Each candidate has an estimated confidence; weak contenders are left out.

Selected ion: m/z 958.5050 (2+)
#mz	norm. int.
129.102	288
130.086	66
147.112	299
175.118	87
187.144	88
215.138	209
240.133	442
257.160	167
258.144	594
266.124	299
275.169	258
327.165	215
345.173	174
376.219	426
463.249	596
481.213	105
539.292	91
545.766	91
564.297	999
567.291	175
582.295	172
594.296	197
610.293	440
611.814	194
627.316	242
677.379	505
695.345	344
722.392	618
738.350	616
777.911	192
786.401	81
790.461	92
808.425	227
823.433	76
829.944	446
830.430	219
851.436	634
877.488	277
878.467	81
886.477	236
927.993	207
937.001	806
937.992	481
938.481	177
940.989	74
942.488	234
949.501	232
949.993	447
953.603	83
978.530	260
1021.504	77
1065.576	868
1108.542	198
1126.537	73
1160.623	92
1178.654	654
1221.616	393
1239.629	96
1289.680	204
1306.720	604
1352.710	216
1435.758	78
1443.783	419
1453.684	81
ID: (carb)-TISQHQISTSIITSTQK [confident]
PTMs: carbamylation on the N-terminus
Elemental formula: C80H138N24O30
Mass error: -2.9 ppm
Matched intensity: 79%
Bonds covered: 16 of 16
Taxon: Homo sapiens
Explained peaks:
* 129.102 = y1-H2O
* 130.086 = y1-NH3
* 147.112 = y1
* 187.144 = internal IT-CO
* 215.138 = internal IT
* 240.133 = b2-H2O
* 257.160 = y2-H2O
* 258.144 = b2
* 266.124 = internal QH
* 275.169 = y2
* 327.165 = b3-H2O
* 345.173 = b3
* 376.219 = y3
* 463.249 = y4
* 481.213 = internal SQHQ
* 564.297 = y5
* 582.295 = a5
* 610.293 = b5
* 611.814 = b11-NH3++
* 677.379 = y6
* 722.392 = y13++
* 738.350 = b6
* 777.911 = y14-NH3++
* 790.461 = y7
* 823.433 = a7
* 829.944 = y15++
* 851.436 = b7
* 877.488 = y8
* 886.477 = y16++
* 938.481 = b8
* 949.501 = p-H2O++
* 949.993 = p-NH3++
* 978.530 = y9
* 1021.504 = b9-H2O
* 1065.576 = y10
* 1108.542 = b10-H2O
* 1126.537 = b10
* 1178.654 = y11
* 1221.616 = b11-H2O
* 1239.629 = b11
* 1289.680 = y12-NH3
* 1306.720 = y12
* 1352.710 = b12
* 1435.758 = b13-H2O
* 1443.783 = y13

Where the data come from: The origin of the sample is Homo sapiens. Experimental condition: run type: fraction series; strain: HEK293; material: cells; dose: 1 mg peptide; fraction: 06. The peptides result from digestion with trypsin. Dissociation method: HCD.